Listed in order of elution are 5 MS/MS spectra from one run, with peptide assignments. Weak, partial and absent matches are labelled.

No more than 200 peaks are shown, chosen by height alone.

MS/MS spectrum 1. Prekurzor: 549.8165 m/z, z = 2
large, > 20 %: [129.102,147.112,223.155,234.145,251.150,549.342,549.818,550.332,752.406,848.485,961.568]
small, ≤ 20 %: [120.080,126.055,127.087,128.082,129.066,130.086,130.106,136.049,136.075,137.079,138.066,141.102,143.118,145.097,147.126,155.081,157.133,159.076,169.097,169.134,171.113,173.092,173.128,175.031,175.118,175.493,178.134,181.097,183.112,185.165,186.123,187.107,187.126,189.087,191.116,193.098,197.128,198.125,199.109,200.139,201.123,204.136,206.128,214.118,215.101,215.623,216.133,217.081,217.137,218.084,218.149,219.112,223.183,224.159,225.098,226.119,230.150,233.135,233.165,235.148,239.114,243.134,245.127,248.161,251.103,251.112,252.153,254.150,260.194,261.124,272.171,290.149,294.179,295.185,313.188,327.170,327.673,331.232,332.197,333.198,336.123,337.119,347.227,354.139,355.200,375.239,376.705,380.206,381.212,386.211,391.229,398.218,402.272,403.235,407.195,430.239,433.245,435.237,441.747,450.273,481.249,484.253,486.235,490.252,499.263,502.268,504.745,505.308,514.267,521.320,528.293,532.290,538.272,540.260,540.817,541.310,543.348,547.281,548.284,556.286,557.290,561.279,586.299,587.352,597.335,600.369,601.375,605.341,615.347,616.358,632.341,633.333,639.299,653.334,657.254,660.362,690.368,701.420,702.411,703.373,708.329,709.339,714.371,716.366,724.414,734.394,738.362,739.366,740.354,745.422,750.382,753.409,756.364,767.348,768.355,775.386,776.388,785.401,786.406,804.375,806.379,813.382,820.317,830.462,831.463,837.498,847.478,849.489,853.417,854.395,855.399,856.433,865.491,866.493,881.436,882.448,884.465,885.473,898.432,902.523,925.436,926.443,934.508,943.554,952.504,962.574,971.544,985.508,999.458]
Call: HLFTGPVLSK (99%)
Formula: C52H83N13O13
Error: -4.4 ppm
Cleavages seen: 9 of 9
Measured neutral mass: 1097.618 Da
Interpreted peaks: y1 at 147.112 | y2 at 234.145 | y3 at 347.227 | y5 at 543.348 | y6 at 600.369 | y7 at 701.420 | y8 at 848.485 | y9 at 961.568 | b2 at 251.150 | b3 at 398.218 | b4 at 499.263 | b5 at 556.286 | b6 at 653.334 | b6++ at 327.170 | b7 at 752.406 | b7++ at 376.705 | b8 at 865.491 | b8++ at 433.245 | y1-H2O at 129.102 | y1-NH3 at 130.086 | y2-H2O at 216.133 | y9-H2O at 943.554 | b3-H2O at 380.206 | b5-H2O at 538.272 | b7-H2O at 734.394 | b8-H2O at 847.478 | b9-H2O at 934.508 | a2 at 223.155 | a5 at 528.293 | a7 at 724.414 | a8 at 837.498 | precursor-H2O++ at 540.817 | precursor++ at 549.818 | int(GP-CO) at 127.087 | int(GP) at 155.081 | int(TG) at 159.076 | int(PV-CO) at 169.134 | int(LS-CO) at 173.128 | int(LS-H2O) at 183.112 | int(PV) at 197.128 | int(LS) at 201.123 | int(GPV) at 254.150 | immonium F at 120.080 | y1-H2O M+1 at 130.106 | y2-H2O M+1 at 217.137 | a2 M+1 at 224.159 | y2 M+1 at 235.148 | b2 M+1 at 252.153 | b6++ M+1 at 327.673 | b3-H2O M+1 at 381.212 | b5 M+1 at 557.290 | y6 M+1 at 601.375 | b7 M+1 at 753.409 | y8 M+1 at 849.489 | b8 M+1 at 866.493 | y9 M+1 at 962.574
Probable second peptide in the scan: NVVAQWQPR (2+), giving y1 at 175.118 | b2 at 214.118 | y2 at 272.171 | b3 at 313.188 | y5 at 714.371 | y6 at 785.401 | y7 at 884.465

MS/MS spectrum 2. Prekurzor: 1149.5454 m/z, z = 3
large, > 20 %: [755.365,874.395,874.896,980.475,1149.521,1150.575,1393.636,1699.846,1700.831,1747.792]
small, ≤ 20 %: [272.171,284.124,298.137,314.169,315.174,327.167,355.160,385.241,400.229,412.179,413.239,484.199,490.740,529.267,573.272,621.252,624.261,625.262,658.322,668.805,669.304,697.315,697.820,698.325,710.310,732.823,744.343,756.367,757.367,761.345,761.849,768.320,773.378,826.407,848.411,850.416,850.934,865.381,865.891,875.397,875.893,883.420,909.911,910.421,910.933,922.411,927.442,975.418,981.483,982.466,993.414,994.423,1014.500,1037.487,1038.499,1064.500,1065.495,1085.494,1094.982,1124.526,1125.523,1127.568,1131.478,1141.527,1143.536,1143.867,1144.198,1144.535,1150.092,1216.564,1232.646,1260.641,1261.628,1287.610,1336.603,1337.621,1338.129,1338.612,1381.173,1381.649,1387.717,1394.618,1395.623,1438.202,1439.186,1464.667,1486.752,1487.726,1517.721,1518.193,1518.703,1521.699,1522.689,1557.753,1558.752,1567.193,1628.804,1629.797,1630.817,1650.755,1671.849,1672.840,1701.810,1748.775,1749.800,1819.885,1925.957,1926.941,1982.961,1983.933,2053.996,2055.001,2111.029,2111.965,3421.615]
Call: AELVC[Carbamidomethyl]LSGPHPVPEAAAPEGAGPDSGPGAPEEQPR (99%)
Formula: C147H228N42O52S
Error: -1.9 ppm
Cleavages seen: 27 of 34
Measured neutral mass: 3445.614 Da
Interpreted peaks: y2 at 272.171 | y3 at 400.229 | y4 at 529.267 | y5 at 658.322 | y6 at 755.365 | y7 at 826.407 | y8 at 883.420 | y9 at 980.475 | y9++ at 490.740 | y10 at 1037.487 | y11 at 1124.526 | y13 at 1336.603 | y13++ at 668.805 | y14 at 1393.636 | y14++ at 697.315 | y15 at 1464.667 | y15++ at 732.823 | y16 at 1521.699 | y16++ at 761.345 | y17 at 1650.755 | y18 at 1747.792 | y18++ at 874.395 | y19++ at 909.911 | y24++ at 1143.536 | y31++ at 1517.721 | b3 at 314.169 | b4 at 413.239 | b5 at 573.272 | b7 at 773.378 | b9 at 927.442 | b10 at 1064.500 | b12 at 1260.641 | b14 at 1486.752 | b15 at 1557.753 | b16 at 1628.804 | b17 at 1699.846 | b17++ at 850.416 | b19 at 1925.957 | b20 at 1982.961 | b21 at 2053.996 | b22 at 2111.029 | y18-H2O++ at 865.381 | y23-NH3++ at 1085.494 | a4 at 385.241 | a12 at 1232.646 | a17 at 1671.849 | precursor-NH3+++ at 1143.867 | int(PEG) at 284.124 | int(PEA) at 298.137 | int(EQP) at 355.160 | int(PEGAG) at 412.179 | int(PEEQ) at 484.199 | b3 M+1 at 315.174 | y13++ M+1 at 669.304 | y14++ M+1 at 697.820 | y14++ M+2 at 698.325 | y6 M+1 at 756.367 | y6 M+2 at 757.367 | y16++ M+1 at 761.849 | y18-H2O++ M+1 at 865.891 | y18++ M+1 at 874.896 | y18++ M+2 at 875.397 | y18++ M+3 at 875.893 | y19++ M+1 at 910.421 | y9 M+1 at 981.483 | y10 M+1 at 1038.499 | b10 M+1 at 1065.495 | y11 M+1 at 1125.523 | precursor-NH3+++ M+1 at 1144.198 | precursor-NH3+++ M+2 at 1144.535 | y16 M+1 at 1522.689 | b15 M+1 at 1558.752 | b16 M+1 at 1629.797 | a17 M+1 at 1672.840 | b21 M+1 at 2055.001

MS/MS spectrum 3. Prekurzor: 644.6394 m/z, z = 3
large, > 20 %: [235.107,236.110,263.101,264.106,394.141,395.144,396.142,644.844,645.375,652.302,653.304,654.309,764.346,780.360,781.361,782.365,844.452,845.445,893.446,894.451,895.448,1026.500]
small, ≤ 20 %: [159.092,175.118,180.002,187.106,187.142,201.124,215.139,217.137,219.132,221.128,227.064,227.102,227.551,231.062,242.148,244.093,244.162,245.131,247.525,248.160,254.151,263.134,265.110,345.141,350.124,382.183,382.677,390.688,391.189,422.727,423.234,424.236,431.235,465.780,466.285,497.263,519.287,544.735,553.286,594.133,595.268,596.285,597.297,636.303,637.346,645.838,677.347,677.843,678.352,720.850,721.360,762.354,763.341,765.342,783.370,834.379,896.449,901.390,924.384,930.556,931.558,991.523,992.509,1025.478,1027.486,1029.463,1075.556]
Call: QDTFSGTGFFPLDRDTK (90%)
Formula: C86H126N22O29
Error: -5.0 ppm
Cleavages seen: 8 of 16
Measured neutral mass: 1930.896 Da
Interpreted peaks: y2 at 248.160 | y4 at 519.287 | y7 at 844.452 | y7++ at 422.727 | y8 at 991.523 | y12++ at 677.347 | y13++ at 720.850 | b2 at 244.093 | b3 at 345.141 | b2-NH3 at 227.064 | b9-NH3 at 924.384 | b15-NH3++ at 834.379 | y12++ M+1 at 677.843
Probable second peptide in the scan: DFMIQGGDFTR (2+), giving y1 at 175.118 | b2 at 263.101 | b3 at 394.141 | y3 at 423.234 | y6 at 652.302 | y7 at 780.360 | y8 at 893.446

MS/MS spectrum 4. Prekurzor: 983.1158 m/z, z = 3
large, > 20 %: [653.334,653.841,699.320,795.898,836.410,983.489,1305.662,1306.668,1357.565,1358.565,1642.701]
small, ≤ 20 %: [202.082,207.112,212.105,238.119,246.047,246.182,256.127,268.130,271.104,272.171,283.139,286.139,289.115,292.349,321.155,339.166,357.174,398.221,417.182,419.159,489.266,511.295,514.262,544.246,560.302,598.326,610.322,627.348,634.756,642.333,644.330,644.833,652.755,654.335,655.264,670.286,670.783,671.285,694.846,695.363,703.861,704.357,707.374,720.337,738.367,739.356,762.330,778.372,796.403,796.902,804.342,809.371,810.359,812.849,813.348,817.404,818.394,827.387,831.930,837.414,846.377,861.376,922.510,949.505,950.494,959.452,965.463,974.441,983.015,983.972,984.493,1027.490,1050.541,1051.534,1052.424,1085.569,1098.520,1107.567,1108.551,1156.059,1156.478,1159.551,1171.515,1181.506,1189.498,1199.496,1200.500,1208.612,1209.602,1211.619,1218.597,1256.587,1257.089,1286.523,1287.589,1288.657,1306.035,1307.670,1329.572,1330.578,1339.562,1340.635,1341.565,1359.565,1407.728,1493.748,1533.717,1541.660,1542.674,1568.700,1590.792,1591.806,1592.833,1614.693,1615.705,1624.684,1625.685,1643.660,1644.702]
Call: SNSFSDEREFSAPSTPTGTLEFAGGEVK (99%)
Formula: C127H191N33O48
Error: -8.9 ppm
Cleavages seen: 19 of 27
Measured neutral mass: 2946.326 Da
Interpreted peaks: y2 at 246.182 | y5 at 489.266 | y6 at 560.302 | y7 at 707.374 | y8 at 836.410 | y9 at 949.505 | y10 at 1050.541 | y11 at 1107.567 | y12 at 1208.612 | y13 at 1305.662 | y13++ at 653.334 | y14++ at 703.861 | y15 at 1493.748 | y16 at 1590.792 | y16++ at 795.898 | y24++ at 1256.587 | b2 at 202.082 | b3 at 289.115 | b9 at 1052.424 | b10 at 1199.496 | b11 at 1286.523 | b12 at 1357.565 | b14 at 1541.660 | b15 at 1642.701 | y8-H2O at 818.394 | y13-NH3 at 1288.657 | y13-H2O++ at 644.330 | y14-H2O++ at 694.846 | y15-H2O++ at 738.367 | b3-H2O at 271.104 | b4-NH3 at 419.159 | b10-H2O at 1181.506 | b11-H2O++ at 634.756 | b12-H2O at 1339.562 | b12-H2O++ at 670.286 | b14-H2O++ at 762.330 | b15-H2O at 1624.684 | b15-H2O++ at 812.849 | b16-H2O++ at 861.376 | a12 at 1329.572 | a15 at 1614.693 | int(SAP-H2O) at 238.119 | int(SAP) at 256.127 | int(PST-H2O) at 268.130 | int(PST) at 286.139 | int(APST) at 357.174 | y13-H2O++ M+1 at 644.833 | y13++ M+1 at 653.841 | b12-H2O++ M+1 at 670.783 | b12-H2O++ M+2 at 671.285 | y14++ M+1 at 704.357 | y16++ M+1 at 796.403 | y16++ M+2 at 796.902 | b15-H2O++ M+1 at 813.348 | y8 M+1 at 837.414 | b10 M+1 at 1200.500 | y24++ M+1 at 1257.089 | y13 M+1 at 1306.668 | y13 M+2 at 1307.670 | a12 M+1 at 1330.578 | b12 M+1 at 1358.565 | b12 M+2 at 1359.565 | b14 M+1 at 1542.674 | y16 M+1 at 1591.806 | a15 M+1 at 1615.705 | b15-H2O M+1 at 1625.685

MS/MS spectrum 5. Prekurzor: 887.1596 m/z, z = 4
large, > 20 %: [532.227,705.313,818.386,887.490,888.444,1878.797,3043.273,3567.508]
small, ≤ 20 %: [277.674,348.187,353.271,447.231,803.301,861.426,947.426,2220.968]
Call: SDSEIIAYALDTLYNIISNDEEEEIEENSAR (60%)
Measured neutral mass: 3544.609 Da
Interpreted peaks: y4 at 447.231 | y6 at 705.313 | y7 at 818.386 | y8 at 947.426 | b5 at 532.227 | int(IAY) at 348.187

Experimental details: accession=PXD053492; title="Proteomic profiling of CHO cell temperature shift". The sample was obtained from Cricetulus griseus. The sample: strain: CHO-K1 (monoclonal antibody producing); material: cells; medium: SFM-II; treatment: temperature shift to 31 °C. Cleavage enzyme: trypsin. Data were collected with HCD fragmentation on Orbitrap Eclipse.